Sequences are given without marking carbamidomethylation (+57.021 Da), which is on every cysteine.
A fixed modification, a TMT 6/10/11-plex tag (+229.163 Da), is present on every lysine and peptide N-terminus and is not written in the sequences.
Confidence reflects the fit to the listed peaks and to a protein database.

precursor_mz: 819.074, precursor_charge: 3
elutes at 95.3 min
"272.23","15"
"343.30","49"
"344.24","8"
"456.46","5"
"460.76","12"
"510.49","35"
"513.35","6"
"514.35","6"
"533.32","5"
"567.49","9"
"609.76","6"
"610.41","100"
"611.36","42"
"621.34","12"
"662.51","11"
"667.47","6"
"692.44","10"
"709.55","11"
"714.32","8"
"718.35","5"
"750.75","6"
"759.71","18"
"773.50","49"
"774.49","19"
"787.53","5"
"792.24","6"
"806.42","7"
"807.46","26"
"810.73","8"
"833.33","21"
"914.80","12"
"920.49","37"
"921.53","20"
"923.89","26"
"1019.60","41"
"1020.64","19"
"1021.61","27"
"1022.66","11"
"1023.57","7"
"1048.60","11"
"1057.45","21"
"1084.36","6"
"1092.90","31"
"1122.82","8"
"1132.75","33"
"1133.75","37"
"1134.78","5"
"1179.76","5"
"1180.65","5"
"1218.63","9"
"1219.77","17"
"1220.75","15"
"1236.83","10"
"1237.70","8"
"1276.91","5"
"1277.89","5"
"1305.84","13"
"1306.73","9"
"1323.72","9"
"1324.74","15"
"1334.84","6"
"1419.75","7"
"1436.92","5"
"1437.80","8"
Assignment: DLYANNVLSGGTTM(+15.99)YPGIAD(-18.01)R
Estimated probability: 0.85
Calculated mass: 2454.2052 Da
Peak annotations:
"272.23","15" y2
"343.30","49" y3
"344.24","8" n/a
"456.46","5" y4
"460.76","12" y8++ or b6++
"510.49","35" b7++
"513.35","6" y5
"514.35","6" n/a
"533.32","5" n/a
"567.49","9" n/a
"609.76","6" n/a
"610.41","100" y6
"611.36","42" y6 isotope
"621.34","12" b3
"662.51","11" y13++
"667.47","6" b11++
"692.44","10" b4
"709.55","11" n/a
"714.32","8" n/a
"718.35","5" n/a
"750.75","6" n/a
"759.71","18" b13-H2O++ or y15-H2O++
"773.50","49" y7
"774.49","19" y7 isotope
"787.53","5" n/a
"792.24","6" n/a
"806.42","7" b5
"807.46","26" n/a
"810.73","8" n/a
"833.33","21" n/a
"914.80","12" b15-H2O++
"920.49","37" y8
"921.53","20" y8 isotope
"923.89","26" b15++
"1019.60","41" b7
"1020.64","19" b7 isotope
"1021.61","27" y9
"1022.66","11" y9 isotope
"1023.57","7" n/a
"1048.60","11" n/a
"1057.45","21" b18++
"1084.36","6" n/a
"1092.90","31" b19++
"1122.82","8" n/a
"1132.75","33" b8
"1133.75","37" n/a
"1134.78","5" n/a
"1179.76","5" y11
"1180.65","5" n/a
"1218.63","9" y12-H2O
"1219.77","17" b9
"1220.75","15" b9 isotope
"1236.83","10" n/a
"1237.70","8" n/a
"1276.91","5" b10
"1277.89","5" n/a
"1305.84","13" n/a
"1306.73","9" n/a
"1323.72","9" y13
"1324.74","15" n/a
"1334.84","6" n/a
"1419.75","7" y14-NH3
"1436.92","5" y14
"1437.80","8" n/a

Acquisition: Origin (species): Mus musculus. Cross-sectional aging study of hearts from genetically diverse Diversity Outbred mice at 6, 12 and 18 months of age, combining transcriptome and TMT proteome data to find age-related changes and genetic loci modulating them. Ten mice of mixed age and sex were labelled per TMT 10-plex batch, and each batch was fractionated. Whole hearts lysed in SDS buffer, reduced/alkylated, methanol/chloroform precipitated, Lys-C/trypsin digested, TMT 10-plex labelled, basic reversed-phase fractionated into 24 fractions, LC-MS/MS on Orbitrap Fusion. Conditions of this sample: strain: Diversity Outbred; material: heart; mixed in run: 10 mice of ages 6, 12 and 18 months, both sexes. The digestion used trypsin. Spectra were acquired by CID fragmentation; the instrument was Orbitrap Fusion. Fragment tolerance: 0.5 m/z.